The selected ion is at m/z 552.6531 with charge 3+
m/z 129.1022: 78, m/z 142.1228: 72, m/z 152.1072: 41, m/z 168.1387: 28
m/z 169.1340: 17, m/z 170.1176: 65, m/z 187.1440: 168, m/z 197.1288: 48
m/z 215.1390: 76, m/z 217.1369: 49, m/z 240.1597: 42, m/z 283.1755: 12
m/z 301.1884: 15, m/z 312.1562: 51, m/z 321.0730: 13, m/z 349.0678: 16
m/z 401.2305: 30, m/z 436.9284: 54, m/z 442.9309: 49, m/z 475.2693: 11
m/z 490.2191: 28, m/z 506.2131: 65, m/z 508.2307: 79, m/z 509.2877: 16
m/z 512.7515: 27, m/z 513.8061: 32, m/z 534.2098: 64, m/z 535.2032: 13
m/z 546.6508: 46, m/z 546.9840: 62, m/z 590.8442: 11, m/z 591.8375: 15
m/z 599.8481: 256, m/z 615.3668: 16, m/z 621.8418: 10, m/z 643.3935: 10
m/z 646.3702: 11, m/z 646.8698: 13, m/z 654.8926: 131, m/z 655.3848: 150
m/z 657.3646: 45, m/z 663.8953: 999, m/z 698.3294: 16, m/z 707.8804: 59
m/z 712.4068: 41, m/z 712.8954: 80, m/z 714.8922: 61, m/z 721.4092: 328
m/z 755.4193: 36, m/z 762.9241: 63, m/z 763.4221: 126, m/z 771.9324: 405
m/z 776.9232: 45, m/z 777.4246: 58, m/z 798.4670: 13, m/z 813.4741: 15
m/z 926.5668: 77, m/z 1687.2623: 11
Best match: LTDPFRPMLRKPGK
Certainty: almost certain, 99%
Calculated monoisotopic mass: 1654.9341 Da
Matched intensity: 66%
Backbone bonds with an ion: 7 of 13
Protein match: Autism susceptibility gene 2 protein (AUTS2, Q8WXX7)
Protein's organism: Homo sapiens
Order taken from the database: F5-R6, P7-K11, P12-G13
Annotation: 129.1022 is y1-18, 187.1440 is a2, 197.1288 is b2-18, 215.1390 is b2, 283.1755 is y3-18, 301.1884 is y3, 312.1562 is b3-18, 401.2305 is int. PFR, 442.9309 is y11^3, 546.6508 is precursor-18^3, 546.9840 is precursor-17^3, 615.3668 is y10^2, 655.3848 is y11-17^2, 663.8953 is y11^2, 712.4068 is y12-18^2, 712.8954 is y12-17^2, 721.4092 is y12^2, 755.4193 is b13^2, 762.9241 is y13-18^2, 763.4221 is y13-17^2, 771.9324 is y13^2, 926.5668 is y8

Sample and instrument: Source species: Homo sapiens. Protease for the digest: trypsin. Fragmentation method: HCD.